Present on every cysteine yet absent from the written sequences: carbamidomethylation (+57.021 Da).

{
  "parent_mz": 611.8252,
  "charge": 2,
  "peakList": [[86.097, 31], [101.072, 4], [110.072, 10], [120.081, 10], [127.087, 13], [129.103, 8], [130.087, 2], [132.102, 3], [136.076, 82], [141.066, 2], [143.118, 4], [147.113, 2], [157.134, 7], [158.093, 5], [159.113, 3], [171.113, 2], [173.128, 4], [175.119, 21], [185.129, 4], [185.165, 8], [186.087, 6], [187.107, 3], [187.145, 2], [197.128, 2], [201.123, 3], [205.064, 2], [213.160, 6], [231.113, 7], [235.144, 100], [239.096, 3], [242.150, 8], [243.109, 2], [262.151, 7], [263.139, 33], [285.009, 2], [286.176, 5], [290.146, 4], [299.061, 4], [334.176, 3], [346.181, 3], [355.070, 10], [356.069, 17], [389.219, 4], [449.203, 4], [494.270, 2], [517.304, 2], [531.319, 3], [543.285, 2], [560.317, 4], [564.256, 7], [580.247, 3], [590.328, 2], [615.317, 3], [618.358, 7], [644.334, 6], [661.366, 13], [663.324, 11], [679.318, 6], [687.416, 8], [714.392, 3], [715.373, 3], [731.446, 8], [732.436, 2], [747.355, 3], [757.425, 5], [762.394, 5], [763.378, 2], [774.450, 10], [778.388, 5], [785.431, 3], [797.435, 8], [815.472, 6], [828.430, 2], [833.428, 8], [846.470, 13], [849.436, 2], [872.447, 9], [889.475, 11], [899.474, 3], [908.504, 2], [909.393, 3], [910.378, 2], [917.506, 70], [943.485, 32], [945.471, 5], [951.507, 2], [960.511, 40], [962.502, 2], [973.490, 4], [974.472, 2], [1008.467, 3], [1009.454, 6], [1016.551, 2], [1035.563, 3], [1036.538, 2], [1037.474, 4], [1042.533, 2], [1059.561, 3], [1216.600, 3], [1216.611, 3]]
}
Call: YVADLTK(carb)VDR (90%)
Molecular formula: C53H87N15O18
Calculated monoisotopic mass: 1221.6354 Da
Intensity explained: 50%
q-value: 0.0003
Neutral mass: 1221.636 Da
Explained peaks:
- 235.14: a2
- 136.08: imm(Y)
- 960.51: y8
- 263.14: b2
- 943.49: y8-NH3
- 86.10: imm(L/I)
- 175.12: y1
- 661.37: y5
- 889.48: y7
- 774.45: y6
- 872.45: y7-NH3
- 644.33: y5-NH3
- 757.43: y6-NH3
- 158.09: y1-NH3
- 143.12: int. VA-CO
- 389.22: y3
- 560.32: y4
- 449.20: b4
- 290.15: y2
- 334.18: b3
- 543.29: y4-NH3
- 171.11: int. VA

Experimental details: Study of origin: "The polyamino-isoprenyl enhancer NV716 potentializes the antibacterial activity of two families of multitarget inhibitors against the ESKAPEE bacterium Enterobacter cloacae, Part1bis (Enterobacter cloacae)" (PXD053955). The sample under study is from Enterobacter cloacae. The study tests whether the membrane-permeabilizing enhancer NV716 lets oxadiazolone (OX) and cyclipostin/cyclophostin (CyC) inhibitors act on Enterobacter cloacae. It identifies their protein targets by click-chemistry activity-based protein profiling. Cultures were treated with alkyne probes iBPyneOX or CyC32yne plus NV716, or DMSO plus NV716 as the control. Biotin-clicked proteins were enriched on streptavidin and compared by label-free quantification. The sample: strain: ATCC 23355; material: cell lysate; extract: streptavidin enrichment of click-labelled proteins. Proteins were digested with trypsin. Instrument: Q Exactive Plus. The peak lists were processed by MaxQuant, which moves fragments of known charge to their 1+ m/z.